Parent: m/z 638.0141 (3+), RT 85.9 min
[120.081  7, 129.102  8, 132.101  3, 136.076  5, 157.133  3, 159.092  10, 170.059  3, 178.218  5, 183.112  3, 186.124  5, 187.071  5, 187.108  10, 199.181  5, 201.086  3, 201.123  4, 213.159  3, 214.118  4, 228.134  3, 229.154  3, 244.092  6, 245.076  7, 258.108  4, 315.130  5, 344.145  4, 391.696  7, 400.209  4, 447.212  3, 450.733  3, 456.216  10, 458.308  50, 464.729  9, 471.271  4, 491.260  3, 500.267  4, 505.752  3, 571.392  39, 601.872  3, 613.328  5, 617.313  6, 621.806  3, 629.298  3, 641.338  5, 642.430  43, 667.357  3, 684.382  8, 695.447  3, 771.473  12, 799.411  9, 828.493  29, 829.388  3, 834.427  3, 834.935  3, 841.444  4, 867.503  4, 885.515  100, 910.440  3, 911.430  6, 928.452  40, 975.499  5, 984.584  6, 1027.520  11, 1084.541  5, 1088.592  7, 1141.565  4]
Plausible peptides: {"WGKVNVDEVGGEALGRLL": "confident, 99%"}
Precursor mass error: -0.5 ppm
Intensity explained: 80%
Cleavages seen: 12 of 17
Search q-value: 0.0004
Protein match: Hemoglobin subunit beta (HBB, P68871)
Position in protein: 16-33
Residues the ladder does not order: W1-V4, N5-V6, G15-R16
Fragment ions: y1 132.101; immonium W 159.092; int(GK) 186.124; int(GE) 187.071; int(EA) 201.086; int(VN) 214.118; int(GGE) 244.092; int(DE) 245.076; int(GEA) 258.108; int(GGEA) 315.130; int(VDE) 344.145; b7-NH3++ 391.696; b7++ 400.209; b8-NH3++ 456.216; y4 458.308; b8++ 464.729; b4 471.271; b9-NH3++ 505.752; y5 571.392; y6 642.430; b6-NH3 667.357; b6 684.382; y7 771.473; b7 799.411; y8 828.493; b16++ 834.427; b16++ iso1 834.935; y9-H2O 867.503; y9 885.515; b8-H2O 910.440; b8-NH3 911.430; b8 928.452; y10 984.584; b9 1027.520; b10 1084.541; b11 1141.565

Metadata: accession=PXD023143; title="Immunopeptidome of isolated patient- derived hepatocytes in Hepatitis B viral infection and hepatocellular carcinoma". Organism of origin: Homo sapiens. Recorded for this sample: extract: HLA-I bound peptides (immunoprecipitation). Protease treatment was omitted before the peptides were measured. The instrument in this experiment was Orbitrap Fusion Lumos; ions were fragmented by HCD.